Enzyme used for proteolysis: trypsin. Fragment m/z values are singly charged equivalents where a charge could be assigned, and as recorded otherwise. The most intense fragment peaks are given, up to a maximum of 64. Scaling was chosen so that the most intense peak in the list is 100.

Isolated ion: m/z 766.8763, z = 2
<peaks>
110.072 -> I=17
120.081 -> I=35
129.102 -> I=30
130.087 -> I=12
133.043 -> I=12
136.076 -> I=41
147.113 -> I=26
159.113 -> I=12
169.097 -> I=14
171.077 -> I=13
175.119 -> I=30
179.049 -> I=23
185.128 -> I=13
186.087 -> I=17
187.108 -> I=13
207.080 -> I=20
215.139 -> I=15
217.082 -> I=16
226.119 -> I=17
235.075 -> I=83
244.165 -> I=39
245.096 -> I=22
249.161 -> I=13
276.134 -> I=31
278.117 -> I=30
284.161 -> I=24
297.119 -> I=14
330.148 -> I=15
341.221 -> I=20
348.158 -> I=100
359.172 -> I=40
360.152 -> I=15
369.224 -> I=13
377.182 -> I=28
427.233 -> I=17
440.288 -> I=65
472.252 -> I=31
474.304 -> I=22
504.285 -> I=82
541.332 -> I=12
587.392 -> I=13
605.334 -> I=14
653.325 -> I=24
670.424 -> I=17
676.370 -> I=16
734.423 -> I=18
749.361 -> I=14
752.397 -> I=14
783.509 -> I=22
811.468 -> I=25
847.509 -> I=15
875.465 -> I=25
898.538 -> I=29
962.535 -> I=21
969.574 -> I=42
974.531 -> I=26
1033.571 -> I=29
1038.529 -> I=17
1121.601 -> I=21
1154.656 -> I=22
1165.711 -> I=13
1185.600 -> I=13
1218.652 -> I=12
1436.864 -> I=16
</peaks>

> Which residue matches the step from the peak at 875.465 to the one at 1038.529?
The two peaks differ by 163.064; this matches tyrosine (Y), residue mass 163.063.

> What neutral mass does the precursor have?
1531.738 Da = 2 × (m/z − 1.00728).

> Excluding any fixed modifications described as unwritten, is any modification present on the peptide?
Yes - oxidation on M1 and oxidation on M11.

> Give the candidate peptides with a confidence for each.
M(ox)SLFYAQATPM(ox)LK (99%)

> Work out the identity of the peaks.
imm(F) 120.081; y1-H2O 129.102; y1-NH3 130.087; imm(Y) 136.076; y1 147.113; b2-CH4SO 171.077; a2 207.080; b2 235.075; b3-CH4SO 284.161; b3-H2O 330.148; b3 348.158; y4-CH4SO 440.288; y4 504.285; y5-CH4SO 541.332; y5 605.334; y6 676.370; y8-CH4SO 811.468; y8 875.465; y9-CH4SO 974.531; y9 1038.529; y10-CH4SO 1121.601; y10 1185.600